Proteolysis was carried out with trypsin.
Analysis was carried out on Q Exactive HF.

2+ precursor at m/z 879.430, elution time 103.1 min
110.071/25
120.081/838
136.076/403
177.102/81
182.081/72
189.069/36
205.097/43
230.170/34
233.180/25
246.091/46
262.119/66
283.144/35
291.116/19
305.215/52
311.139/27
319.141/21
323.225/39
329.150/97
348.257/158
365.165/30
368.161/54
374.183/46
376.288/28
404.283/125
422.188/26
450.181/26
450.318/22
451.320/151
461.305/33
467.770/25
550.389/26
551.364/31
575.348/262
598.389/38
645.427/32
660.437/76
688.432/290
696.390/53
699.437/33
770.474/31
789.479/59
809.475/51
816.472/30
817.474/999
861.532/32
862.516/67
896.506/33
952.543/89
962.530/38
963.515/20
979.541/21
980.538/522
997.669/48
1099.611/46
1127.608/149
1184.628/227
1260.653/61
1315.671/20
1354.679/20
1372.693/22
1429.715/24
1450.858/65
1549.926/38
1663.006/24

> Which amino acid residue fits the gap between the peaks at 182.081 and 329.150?
Difference 147.069, in line with phenylalanine (F) (residue mass 147.068).

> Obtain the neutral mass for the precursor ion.
It comes to 1756.845 Da, via (m/z − 1.00728) × 2.

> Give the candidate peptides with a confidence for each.
[TMTpro]-VGNIEYFGMGGFY
How sure: almost certain

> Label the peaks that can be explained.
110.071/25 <unknown>
120.081/838 <immonium F>
136.076/403 <immonium Y>
177.102/81 <FG-CO internal>
182.081/72 <y1>
189.069/36 <GM internal>
205.097/43 <FG internal>
230.170/34 <unknown>
233.180/25 <unknown>
246.091/46 <GMG internal>
262.119/66 <GGF internal>
283.144/35 <unknown>
291.116/19 <unknown>
305.215/52 <tag ion>
311.139/27 <y2-H2O>
319.141/21 <unknown>
323.225/39 <unknown>
329.150/97 <y2>
348.257/158 <unknown>
365.165/30 <unknown>
368.161/54 <y3-H2O>
374.183/46 <unknown>
376.288/28 <a1>
404.283/125 <b1>
422.188/26 <unknown>
450.181/26 <unknown>
450.318/22 <unknown>
451.320/151 <unknown>
461.305/33 <b2>
467.770/25 <unknown>
550.389/26 <unknown>
551.364/31 <unknown>
575.348/262 <b3>
598.389/38 <unknown>
645.427/32 <unknown>
660.437/76 <a4>
688.432/290 <b4>
696.390/53 <unknown>
699.437/33 <unknown>
770.474/31 <unknown>
789.479/59 <a5>
809.475/51 <unknown>
816.472/30 <unknown>
817.474/999 <b5>
861.532/32 <unknown>
862.516/67 <unknown>
896.506/33 <unknown>
952.543/89 <a6>
962.530/38 <b6-H2O>
963.515/20 <b6-NH3>
979.541/21 <unknown>
980.538/522 <b6>
997.669/48 <unknown>
1099.611/46 <a7>
1127.608/149 <b7>
1184.628/227 <b8>
1260.653/61 <unknown>
1315.671/20 <b9>
1354.679/20 <b10-H2O>
1372.693/22 <b10>
1429.715/24 <b11>
1450.858/65 <unknown>
1549.926/38 <unknown>
1663.006/24 <unknown>

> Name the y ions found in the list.
y1 and y2.

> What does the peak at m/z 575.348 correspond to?
You are looking at b3 at m/z 575.348, which corresponds to the first 3 residues (VGN), charge 1+.

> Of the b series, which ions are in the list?
b1, b2, b3, b4, b5, b6, b7, b8, b9, b10 and b11.